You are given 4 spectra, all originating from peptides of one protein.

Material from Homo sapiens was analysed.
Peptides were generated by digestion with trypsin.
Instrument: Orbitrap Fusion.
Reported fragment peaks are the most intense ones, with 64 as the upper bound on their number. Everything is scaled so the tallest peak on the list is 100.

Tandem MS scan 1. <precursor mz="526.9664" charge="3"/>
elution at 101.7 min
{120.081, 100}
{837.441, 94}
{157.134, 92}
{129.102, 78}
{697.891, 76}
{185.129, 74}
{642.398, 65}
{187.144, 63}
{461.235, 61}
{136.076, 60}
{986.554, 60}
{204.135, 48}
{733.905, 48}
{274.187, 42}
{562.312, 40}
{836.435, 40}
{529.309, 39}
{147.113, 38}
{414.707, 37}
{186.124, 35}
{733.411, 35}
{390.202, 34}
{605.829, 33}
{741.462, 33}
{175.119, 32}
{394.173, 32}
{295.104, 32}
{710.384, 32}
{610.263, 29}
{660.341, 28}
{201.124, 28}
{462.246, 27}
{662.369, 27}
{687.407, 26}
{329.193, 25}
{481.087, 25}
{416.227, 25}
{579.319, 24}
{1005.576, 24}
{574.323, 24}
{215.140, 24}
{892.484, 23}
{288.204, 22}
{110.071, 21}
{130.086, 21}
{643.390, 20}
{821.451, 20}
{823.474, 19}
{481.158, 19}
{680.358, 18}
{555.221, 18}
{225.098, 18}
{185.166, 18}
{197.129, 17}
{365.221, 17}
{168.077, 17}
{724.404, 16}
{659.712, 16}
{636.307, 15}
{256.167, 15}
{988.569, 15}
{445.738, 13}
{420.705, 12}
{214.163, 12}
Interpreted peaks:
110.071,Imm-H
129.102,y1-H2O
130.086,y1-NH3
147.113,y1
157.134,a2
185.129,b2
186.124,y2-H2O
204.135,y2
256.167,b3
390.202,y4
461.235,y5
562.312,y11(2+)
574.323,y6
605.829,y12(2+)
662.369,y13(2+)
687.407,y7
697.891,y14(2+)
724.404,y15-H2O(2+)
733.411,y15(2+)
892.484,b9
986.554,y10
1005.576,b10
Top candidate: LAAISHGLELLAGEGK, secure

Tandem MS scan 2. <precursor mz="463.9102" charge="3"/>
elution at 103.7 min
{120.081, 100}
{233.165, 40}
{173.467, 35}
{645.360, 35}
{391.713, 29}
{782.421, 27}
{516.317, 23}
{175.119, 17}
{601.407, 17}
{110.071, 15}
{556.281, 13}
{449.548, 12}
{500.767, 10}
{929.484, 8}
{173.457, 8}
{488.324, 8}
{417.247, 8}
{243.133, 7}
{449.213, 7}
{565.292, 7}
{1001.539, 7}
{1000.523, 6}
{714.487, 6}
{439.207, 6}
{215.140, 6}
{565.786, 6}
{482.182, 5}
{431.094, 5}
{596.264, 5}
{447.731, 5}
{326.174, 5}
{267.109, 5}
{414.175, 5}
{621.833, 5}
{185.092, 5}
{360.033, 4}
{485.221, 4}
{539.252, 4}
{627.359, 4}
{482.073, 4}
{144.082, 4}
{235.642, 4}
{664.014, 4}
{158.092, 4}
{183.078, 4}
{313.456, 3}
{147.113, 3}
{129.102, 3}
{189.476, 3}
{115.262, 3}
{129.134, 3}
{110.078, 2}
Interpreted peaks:
110.071,Imm-H
120.081,Imm-F
158.092,y1-NH3
175.119,y1
215.140,int(LE-CO)
233.165,a2
243.133,int(LE)
267.109,int(HE)
391.713,y6(2+)
417.247,y3
500.767,y8(2+)
516.317,y4
556.281,y9-H2O(2+)
565.292,y9(2+)
621.833,y10(2+)
627.359,y5-H2O
645.360,y5
782.421,y6
929.484,y7
1000.523,y8
Top candidate: FLEAFHEVLER, secure

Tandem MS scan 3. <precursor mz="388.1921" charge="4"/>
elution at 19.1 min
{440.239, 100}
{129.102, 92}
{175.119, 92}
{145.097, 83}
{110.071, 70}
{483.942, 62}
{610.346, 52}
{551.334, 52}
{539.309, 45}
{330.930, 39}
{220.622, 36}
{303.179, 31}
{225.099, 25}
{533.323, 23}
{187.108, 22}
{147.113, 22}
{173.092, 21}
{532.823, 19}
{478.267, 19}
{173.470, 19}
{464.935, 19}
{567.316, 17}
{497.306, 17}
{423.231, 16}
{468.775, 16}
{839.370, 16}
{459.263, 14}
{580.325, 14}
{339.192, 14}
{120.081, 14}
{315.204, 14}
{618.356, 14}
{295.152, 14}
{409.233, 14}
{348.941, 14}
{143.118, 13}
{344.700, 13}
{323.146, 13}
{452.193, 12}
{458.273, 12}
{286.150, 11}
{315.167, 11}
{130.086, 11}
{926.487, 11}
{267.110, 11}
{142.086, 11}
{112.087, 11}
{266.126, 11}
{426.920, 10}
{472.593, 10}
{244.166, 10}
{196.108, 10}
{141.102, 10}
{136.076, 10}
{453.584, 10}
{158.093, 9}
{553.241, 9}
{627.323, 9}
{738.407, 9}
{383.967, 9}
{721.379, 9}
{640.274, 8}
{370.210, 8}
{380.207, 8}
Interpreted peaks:
110.071,Imm-H
112.087,Imm-R-NH3
145.097,a2
158.093,y1-NH3
173.092,b2
175.119,y1
220.622,y3(2+)
266.126,int(GAH)
286.150,y2-NH3
303.179,y2
323.146,int(GGAH)
440.239,y3
539.309,y4
610.346,y5
721.379,y6-NH3
738.407,y6
926.487,y8
Top candidate: TAGGAHETSQAVHQR, secure

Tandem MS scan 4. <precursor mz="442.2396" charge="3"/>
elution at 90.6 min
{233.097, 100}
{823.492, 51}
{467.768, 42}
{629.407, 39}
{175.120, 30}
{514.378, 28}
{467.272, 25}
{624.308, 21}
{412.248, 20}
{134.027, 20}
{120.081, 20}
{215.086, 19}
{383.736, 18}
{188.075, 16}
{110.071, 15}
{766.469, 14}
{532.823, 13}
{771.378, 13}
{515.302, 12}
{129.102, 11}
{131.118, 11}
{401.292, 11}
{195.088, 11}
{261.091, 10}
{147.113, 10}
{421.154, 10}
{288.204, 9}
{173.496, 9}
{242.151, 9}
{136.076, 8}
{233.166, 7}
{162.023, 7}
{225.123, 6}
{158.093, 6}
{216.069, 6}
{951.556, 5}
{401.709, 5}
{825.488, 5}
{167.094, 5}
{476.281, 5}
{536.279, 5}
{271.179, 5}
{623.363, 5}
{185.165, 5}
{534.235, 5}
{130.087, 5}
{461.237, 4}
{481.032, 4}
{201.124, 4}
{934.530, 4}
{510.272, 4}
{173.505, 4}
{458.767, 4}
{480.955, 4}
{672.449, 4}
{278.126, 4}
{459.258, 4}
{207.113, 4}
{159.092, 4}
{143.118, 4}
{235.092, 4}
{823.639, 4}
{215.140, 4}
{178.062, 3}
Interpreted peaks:
110.071,Imm-H
134.027,a1
158.093,y1-NH3
167.094,int(GH-CO)
175.120,y1
195.088,int(GH)
233.097,a2
242.151,int(LQ)
261.091,b2
271.179,y2-NH3
288.204,y2
383.736,y6(2+)
401.292,y3
412.248,y7(2+)
467.272,y8-H2O(2+)
467.768,y8-NH3(2+)
476.281,y8(2+)
514.378,y4
532.823,y9(2+)
629.407,y5
766.469,y6
823.492,y7
934.530,y8-NH3
951.556,y8
Top candidate: C(cm)VLQGHDLLLR, secure

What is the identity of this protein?
EvC complex member EVC (EVC, P57679).

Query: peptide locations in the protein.
LAAISHGLELLAGEGK (397-412), FLEAFHEVLER (486-496), CVLQGHDLLLR (633-643), TAGGAHETSQAVHQR (840-854).

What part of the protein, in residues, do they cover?
5% of the protein: 53 of 992 residues.